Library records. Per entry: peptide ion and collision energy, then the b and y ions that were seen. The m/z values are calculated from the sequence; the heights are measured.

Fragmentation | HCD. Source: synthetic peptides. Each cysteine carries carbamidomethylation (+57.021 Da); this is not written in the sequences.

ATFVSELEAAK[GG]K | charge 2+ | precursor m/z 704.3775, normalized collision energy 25
147.113, 8 "y1"
173.092, 4 "b2"
320.160, 23 "b3"
389.251, 16 "y2"
419.229, 20 "b4"
460.288, 14 "y3"
506.261, 6 "b5"
531.325, 31 "y4"
618.335, 15 "y10(2+)"
635.304, 6 "b6"
660.367, 43 "y5"
748.388, 9 "b7"
773.452, 35 "y6"
877.430, 5 "b8"
902.494, 30 "y7"
948.467, 7 "b9"
989.526, 100 "y8"
1019.504, 11 "b10"
1088.595, 23 "y9"
1235.663, 12 "y10"

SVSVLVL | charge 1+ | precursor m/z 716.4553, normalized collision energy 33
187.108, 100 "b2"
274.140, 51 "b3"
373.208, 73 "b4"
486.292, 45 "b5"

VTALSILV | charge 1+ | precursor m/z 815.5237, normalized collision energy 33
201.123, 81 "b2"
231.170, 59 "y2"
272.160, 100 "b3"
385.245, 81 "b4"
472.277, 86 "b5"
585.361, 46 "b6"

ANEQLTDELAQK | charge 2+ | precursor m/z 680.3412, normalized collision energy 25
147.113, 13 "y1"
186.087, 31 "b2"
275.171, 12 "y2"
315.130, 29 "b3"
346.208, 24 "y3"
443.188, 20 "b4"
459.251, 2 "y8(2+)"
459.293, 13 "y4"
523.280, 4 "y9(2+)"
556.273, 20 "b5"
587.801, 11 "y10(2+)"
588.335, 10 "y5"
644.823, 5 "y11(2+)"
657.320, 4 "b6"
703.362, 32 "y6"
772.347, 2 "b7"
804.410, 100 "y7"
901.390, 3 "b8"
917.494, 70 "y8"
1014.474, 5 "b9"
1045.552, 31 "y9"
1085.511, 3 "b10"
1174.595, 20 "y10"
1213.570, 2 "b11"

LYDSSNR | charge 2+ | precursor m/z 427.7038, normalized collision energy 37
175.119, 34 "y1"
277.155, 4 "b2"
289.162, 3 "y2"
376.194, 7 "y3"
463.226, 91 "y4"
578.253, 100 "y5"
741.316, 43 "y6"

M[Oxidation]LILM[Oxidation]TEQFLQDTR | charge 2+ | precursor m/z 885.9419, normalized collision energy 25
175.119, 6 "y1"
261.127, 43 "b2"
276.167, 25 "y2"
374.211, 100 "b3"
391.194, 20 "y3"
487.295, 18 "b4"
519.252, 31 "y4"
632.336, 21 "y5"
634.330, 13 "b5"
642.798, 3 "y10(2+)"
699.340, 11 "y11(2+)"
735.378, 5 "b6"
755.882, 10 "y12(2+)"
779.405, 24 "y6"
864.421, 6 "b7"
907.463, 21 "y7"
992.479, 7 "b8"
1036.506, 24 "y8"
1137.553, 56 "y9"
1139.547, 8 "b9"
1252.632, 7 "b10"
1284.589, 57 "y10"
1380.690, 8 "b11"
1397.673, 84 "y11"
1495.717, 4 "b12"
1510.757, 20 "y12"

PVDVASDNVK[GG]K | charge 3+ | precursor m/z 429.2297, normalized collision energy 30
147.113, 25 "y1"
197.128, 30 "b2"
244.663, 2 "y3(2+)"
301.685, 2 "y4(2+)"
312.155, 97 "b3"
359.198, 1 "y5(2+)"
389.251, 78 "y2"
402.714, 3 "y6(2+)"
411.224, 100 "b4"
482.261, 44 "b5"
488.319, 30 "y3"
569.293, 8 "b6"
570.288, 3 "b10(2+)"
602.362, 25 "y4"
684.320, 22 "b7"
717.389, 15 "y5"
798.363, 9 "b8"
804.421, 17 "y6"
875.458, 11 "y7"
897.431, 3 "b9"

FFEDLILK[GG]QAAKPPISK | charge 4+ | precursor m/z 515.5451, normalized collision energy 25
147.113, 2 "y1"
234.145, 2 "y2"
271.171, 3 "y5(2+)"
295.144, 9 "b2"
394.572, 3 "y10(3+)"
406.255, 2 "y8(2+)"
424.187, 2 "b3"
432.266, 19 "y11(3+)"
444.282, 2 "y4"
469.961, 10 "y12(3+)"
470.285, 14 "y9(2+)"
507.656, 4 "y13(3+)"
539.214, 13 "b4"
541.334, 11 "y5"
545.998, 2 "y14(3+)"
589.012, 14 "y15(3+)"
591.354, 38 "y10(2+)"
638.035, 23 "y16(3+)"
638.356, 25 "b16(3+)"
647.896, 100 "y11(2+)"
652.298, 27 "b5"
660.353, 1 "b10(2+)"
669.429, 2 "y6"
704.438, 19 "y12(2+)"
740.466, 3 "y7"
760.980, 4 "y13(2+)"
765.382, 7 "b6"
811.504, 2 "y8"
818.493, 7 "y14(2+)"
883.015, 1 "y15(2+)"
939.562, 3 "y9"

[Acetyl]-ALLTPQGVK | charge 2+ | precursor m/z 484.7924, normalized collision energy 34
147.113, 18 "y1"
227.139, 70 "b2"
246.181, 3 "y2"
264.661, 4 "y5(2+)"
303.203, 18 "y3"
315.184, 4 "y6(2+)"
340.223, 14 "b3"
431.261, 8 "y4"
441.271, 6 "b4"
528.314, 100 "y5"
629.362, 86 "y6"
742.446, 40 "y7"
855.530, 4 "y8"

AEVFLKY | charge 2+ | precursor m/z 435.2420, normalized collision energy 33
182.081, 14 "y1"
201.087, 100 "b2"
285.668, 4 "y4(2+)"
300.155, 13 "b3"
310.176, 85 "y2"
423.260, 27 "y3"
447.224, 2 "b4"
570.329, 29 "y4"
669.397, 20 "y5"
798.440, 3 "y6"

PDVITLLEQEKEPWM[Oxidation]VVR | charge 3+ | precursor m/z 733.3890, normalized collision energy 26
213.087, 31 "b2"
312.155, 46 "b3"
425.239, 15 "b4"
659.335, 8 "y10(2+)"
698.372, 15 "b12(2+)"
723.856, 31 "y11(2+)"
780.398, 31 "y12(2+)"
803.423, 23 "y6"
836.940, 31 "y13(2+)"
887.464, 100 "y14(2+)"
944.006, 85 "y15(2+)"
993.540, 62 "y16(2+)"
1051.054, 38 "y17(2+)"